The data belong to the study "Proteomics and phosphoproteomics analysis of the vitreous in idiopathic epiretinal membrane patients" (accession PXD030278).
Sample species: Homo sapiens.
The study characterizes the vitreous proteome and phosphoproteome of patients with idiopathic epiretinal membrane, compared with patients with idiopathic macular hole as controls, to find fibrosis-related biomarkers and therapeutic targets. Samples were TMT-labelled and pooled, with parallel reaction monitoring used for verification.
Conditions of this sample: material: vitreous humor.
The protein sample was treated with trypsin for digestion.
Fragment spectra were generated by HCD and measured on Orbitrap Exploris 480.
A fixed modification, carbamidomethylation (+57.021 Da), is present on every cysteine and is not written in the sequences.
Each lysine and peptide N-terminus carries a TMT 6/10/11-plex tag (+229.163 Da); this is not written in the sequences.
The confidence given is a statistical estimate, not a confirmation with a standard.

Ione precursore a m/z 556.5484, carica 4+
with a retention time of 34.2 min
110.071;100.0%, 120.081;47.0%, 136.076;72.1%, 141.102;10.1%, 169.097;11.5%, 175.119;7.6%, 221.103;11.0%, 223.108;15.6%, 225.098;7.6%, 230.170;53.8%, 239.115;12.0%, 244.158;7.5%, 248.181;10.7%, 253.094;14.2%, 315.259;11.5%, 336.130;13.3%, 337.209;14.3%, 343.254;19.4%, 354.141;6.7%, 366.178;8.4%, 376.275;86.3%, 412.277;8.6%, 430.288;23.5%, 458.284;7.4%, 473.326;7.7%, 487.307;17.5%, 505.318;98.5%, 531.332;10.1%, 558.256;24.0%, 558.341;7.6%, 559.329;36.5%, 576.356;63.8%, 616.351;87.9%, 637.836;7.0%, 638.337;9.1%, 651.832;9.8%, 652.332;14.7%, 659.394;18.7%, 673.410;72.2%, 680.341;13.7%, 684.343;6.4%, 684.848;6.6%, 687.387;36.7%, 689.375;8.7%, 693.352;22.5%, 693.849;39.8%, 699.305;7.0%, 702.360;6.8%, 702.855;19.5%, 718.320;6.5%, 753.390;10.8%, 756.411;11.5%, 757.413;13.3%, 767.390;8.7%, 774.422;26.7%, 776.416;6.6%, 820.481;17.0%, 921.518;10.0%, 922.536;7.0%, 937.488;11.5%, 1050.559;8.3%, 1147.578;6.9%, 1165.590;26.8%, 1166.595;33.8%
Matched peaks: 376.28: y1, 505.32: y2, 576.36: y3, 673.41: y4, 337.21: y4^2+, 820.48: y5, 921.52: y6, 343.25: b1, 430.29: b2, 559.33: b3, 616.35: b4, 687.39: b5, 774.42: b6, 937.49: b7, 1050.56: b8, 1165.59: b9, 651.83: b10^2+, 702.36: b11^2+, 487.31: y2-H2O, 244.16: y2-H2O^2+, 558.34: y3-H2O, 412.28: b2-H2O, 756.41: b6-H2O, 1147.58: b9-H2O, 693.35: b11-H2O^2+, 315.26: a1, 531.33: a3, 659.39: a5, 141.10: int PA-CO, 169.10: int PA, 221.10: int HT-H2O, 225.10: int DH-CO, 239.12: int HT, 253.09: int DH, 336.13: int DHT-H2O, 354.14: int DHT, 366.18: int LDH, 110.07: imm(H), 120.08: imm(F), 136.08: imm(Y), 230.17: tag ion, 652.33: b10^2+ iso1, 1166.60: b9 iso1
Suggested sequence: LSEGASYLDHTFPAEK
Est. probability: 0.99
Chemical formula: C95[13C]8H157N21[15N]2O31 | Theoretical neutral mass: 2222.1625 Da | Explained intensity: 83% | Protein: Coagulation factor V (F5, P12259) | Position in protein: 122-137 | Protein's organism: Homo sapiens | Measured neutral mass: 2222.164 Da | Stretches of unproven order: none